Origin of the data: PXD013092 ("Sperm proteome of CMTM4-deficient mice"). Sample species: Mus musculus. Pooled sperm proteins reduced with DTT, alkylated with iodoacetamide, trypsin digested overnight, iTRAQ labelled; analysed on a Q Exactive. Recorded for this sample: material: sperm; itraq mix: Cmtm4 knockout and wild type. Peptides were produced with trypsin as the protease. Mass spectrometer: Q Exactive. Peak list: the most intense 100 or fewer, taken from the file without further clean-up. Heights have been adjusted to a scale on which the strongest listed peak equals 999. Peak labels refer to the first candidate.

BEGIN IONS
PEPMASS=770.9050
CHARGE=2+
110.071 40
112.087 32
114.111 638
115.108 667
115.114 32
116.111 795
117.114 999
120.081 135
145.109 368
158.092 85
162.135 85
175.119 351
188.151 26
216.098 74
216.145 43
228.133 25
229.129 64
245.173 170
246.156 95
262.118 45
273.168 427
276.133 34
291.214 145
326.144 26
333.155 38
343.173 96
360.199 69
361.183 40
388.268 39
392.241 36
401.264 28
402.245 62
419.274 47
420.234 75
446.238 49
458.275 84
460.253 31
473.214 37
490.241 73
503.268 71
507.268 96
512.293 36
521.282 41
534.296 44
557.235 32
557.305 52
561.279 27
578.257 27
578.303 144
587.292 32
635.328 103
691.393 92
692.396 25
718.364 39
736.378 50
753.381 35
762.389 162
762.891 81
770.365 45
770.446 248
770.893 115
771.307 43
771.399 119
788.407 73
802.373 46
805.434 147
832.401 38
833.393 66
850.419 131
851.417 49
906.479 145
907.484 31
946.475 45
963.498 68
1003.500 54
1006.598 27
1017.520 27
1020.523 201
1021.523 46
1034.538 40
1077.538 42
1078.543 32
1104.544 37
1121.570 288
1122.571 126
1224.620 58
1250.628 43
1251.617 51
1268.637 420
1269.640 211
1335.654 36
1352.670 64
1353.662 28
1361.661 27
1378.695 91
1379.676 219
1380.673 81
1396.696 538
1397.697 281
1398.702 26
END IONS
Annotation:
m/z 112.087: imm. R-NH3
m/z 114.111: tag reporter
m/z 115.108: tag reporter
m/z 115.114: tag reporter
m/z 116.111: tag reporter
m/z 117.114: tag reporter
m/z 120.081: imm. F
m/z 145.109: intact tag
m/z 158.092: y1-NH3
m/z 175.119: y1
m/z 216.098: internal-TN
m/z 228.133: internal-NL
m/z 229.129: y2-NH3
m/z 245.173: a1
m/z 246.156: y2
m/z 262.118: internal-FN
m/z 273.168: b1
m/z 333.155: internal-AFN
m/z 343.173: y3-NH3
m/z 360.199: y3
m/z 392.241: a2
m/z 420.234: b2
m/z 446.238: internal-NLAF
m/z 490.241: y4-NH3
m/z 503.268: b3-H2O
m/z 507.268: y4
m/z 521.282: b3
m/z 578.303: y5
m/z 635.328: b4
m/z 691.393: y6
m/z 692.396: y6 iso1
m/z 718.364: b5-H2O
m/z 736.378: b5
m/z 762.389: prec-NH3++
m/z 762.891: prec-NH3++ iso1
m/z 788.407: y7-NH3
m/z 805.434: y7
m/z 832.401: b6-H2O
m/z 833.393: b6-NH3
m/z 850.419: b6
m/z 851.417: b6 iso1
m/z 906.479: y8
m/z 907.484: y8 iso1
m/z 946.475: b7-NH3
m/z 963.498: b7
m/z 1003.500: y9-NH3
m/z 1017.520: b8-NH3
m/z 1020.523: y9
m/z 1021.523: y9 iso1
m/z 1034.538: b8
m/z 1104.544: y10-NH3
m/z 1121.570: y10
m/z 1122.571: y10 iso1
m/z 1250.628: y11-H2O
m/z 1251.617: y11-NH3
m/z 1268.637: y11
m/z 1269.640: y11 iso1
Candidate: (+144.10)-QFTNTNLAFNAR 0.99
Modifications: an iTRAQ 4-plex tag on the N-terminus
Elemental formula: C65[13C]3H105N20[15N]O20
Mass error: +2.5 ppm
Explained intensity: 73%
Backbone bonds with an ion: 11 of 11
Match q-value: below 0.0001
Protein: Tektin-5 (Tekt5, G5E8A8)
Residues: 335-346
Taxon: Mus musculus
Neutral mass: 1539.795 Da